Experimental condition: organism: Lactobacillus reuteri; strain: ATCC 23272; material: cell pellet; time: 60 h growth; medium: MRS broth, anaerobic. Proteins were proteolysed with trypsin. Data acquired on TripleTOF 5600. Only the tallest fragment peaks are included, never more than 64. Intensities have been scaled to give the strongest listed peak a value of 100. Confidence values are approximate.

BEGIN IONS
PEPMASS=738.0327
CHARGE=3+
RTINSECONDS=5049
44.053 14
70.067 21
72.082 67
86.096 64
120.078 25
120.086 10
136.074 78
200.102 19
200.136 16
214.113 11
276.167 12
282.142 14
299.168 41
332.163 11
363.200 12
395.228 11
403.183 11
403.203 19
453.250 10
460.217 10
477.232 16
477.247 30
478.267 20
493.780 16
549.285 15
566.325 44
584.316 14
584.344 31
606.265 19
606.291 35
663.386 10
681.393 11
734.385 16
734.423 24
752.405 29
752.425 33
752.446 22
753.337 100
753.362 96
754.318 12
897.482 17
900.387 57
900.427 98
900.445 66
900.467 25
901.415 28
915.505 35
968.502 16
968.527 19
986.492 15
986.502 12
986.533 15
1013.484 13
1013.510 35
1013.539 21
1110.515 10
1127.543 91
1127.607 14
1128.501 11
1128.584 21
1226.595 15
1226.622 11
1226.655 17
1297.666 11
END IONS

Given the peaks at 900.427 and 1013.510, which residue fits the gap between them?
Delta = 113.083; match: leucine or isoleucine (L/I) (residue mass 113.084).

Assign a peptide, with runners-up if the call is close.
1. QAVLTAPAYAVNLFFENSTR [confident]

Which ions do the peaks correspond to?
900.43 [y7] | 753.36 [y6] | 1127.54 [y9] | 136.07 [immonium Y] | 72.08 [immonium V] | 86.10 [immonium L/I] | 566.33 [b6-18] | 299.17 [b3] | 1013.51 [y8] | 915.51 [b9] | 606.29 [y5] | 752.43 [b8] | 584.34 [b6] | 477.25 [y4] | 901.42 [y7 M+1] | 120.08 [immonium F] | 734.42 [b8-18] | 70.07 [immonium P] | 200.10 [b2] | 403.20 [int. APAY] | 968.53 [b10-18] | 897.48 [b9-18] | 986.53 [b10] | 282.14 [b3-17] | 276.17 [y2] | 363.20 [y3] | 1226.62 [y10] | 681.39 [b7] | 1297.67 [y11] | 332.16 [int. PAY] | 395.23 [b4-17] | 1110.52 [y9-17] | 460.22 [y4-17] | 663.39 [b7-18]

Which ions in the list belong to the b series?
b2, b3, b6, b7, b8, b9 and b10.

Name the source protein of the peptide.
Aspartate carbamoyltransferase catalytic subunit (pyrB, A5VHS1, Limosilactobacillus reuteri), residues 37 to 56.

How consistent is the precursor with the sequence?
Calculated m/z 738.0514 implies an error of -25.4 ppm.